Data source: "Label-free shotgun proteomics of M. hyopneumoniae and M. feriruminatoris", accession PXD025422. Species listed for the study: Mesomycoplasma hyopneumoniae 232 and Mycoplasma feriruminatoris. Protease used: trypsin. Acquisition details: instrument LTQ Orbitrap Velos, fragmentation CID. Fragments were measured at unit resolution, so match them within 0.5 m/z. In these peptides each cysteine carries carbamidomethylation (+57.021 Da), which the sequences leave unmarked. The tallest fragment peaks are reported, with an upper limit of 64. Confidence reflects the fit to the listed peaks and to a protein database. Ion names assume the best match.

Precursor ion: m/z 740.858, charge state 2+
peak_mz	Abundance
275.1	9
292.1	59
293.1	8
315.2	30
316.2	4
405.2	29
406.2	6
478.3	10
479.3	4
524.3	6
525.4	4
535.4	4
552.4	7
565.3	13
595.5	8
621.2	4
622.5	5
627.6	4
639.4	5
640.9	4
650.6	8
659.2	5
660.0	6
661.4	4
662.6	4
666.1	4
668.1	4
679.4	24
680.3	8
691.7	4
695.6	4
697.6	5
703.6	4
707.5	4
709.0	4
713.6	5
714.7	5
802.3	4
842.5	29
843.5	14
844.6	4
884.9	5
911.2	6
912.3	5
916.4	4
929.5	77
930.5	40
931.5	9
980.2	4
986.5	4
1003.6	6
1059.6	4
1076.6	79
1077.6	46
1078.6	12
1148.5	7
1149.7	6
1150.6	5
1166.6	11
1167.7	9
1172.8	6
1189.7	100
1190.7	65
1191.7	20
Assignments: 315.2 (y_3), 478.3 (y_4), 565.3 (y_5), 679.4 (y_6), 842.5 (y_7), 929.5 (y_8), 1076.6 (y_9), 1189.7 (y_10), 595.5 (y_10++), 292.1 (b_2), 405.2 (b_3), 552.4 (b_4), 639.4 (b_5), 916.4 (b_7), 1003.6 (b_8), 1166.6 (b_9), 661.4 (y_6-H2O), 1059.6 (y_9-NH3), 650.6 (y_11-H2O++), 275.1 (b_2-NH3), 535.4 (b_4-NH3), 986.5 (b_8-NH3), 1148.5 (b_9-H2O), 524.3 (a_4), 406.2 (b_3 isotope), 479.3 (y_4 isotope), 680.3 (y_6 isotope), 843.5 (y_7 isotope), 930.5 (y_8 isotope), 1077.6 (y_9 isotope), 1167.7 (b_9 isotope), 1190.7 (y_10 isotope)
Proposed sequence: YQLFSYNSYPAK
Probability: 99%
Modifications: none; Formula: C71H97N15O20; Calculated mass: 1479.7034 Da; Matched intensity: 80%; Bond coverage: 8 of 11; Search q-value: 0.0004; From protein: Lon protease (lon, Q600B5); Protein's organism: Mesomycoplasma hyopneumoniae; Measured neutral mass: 1479.701 Da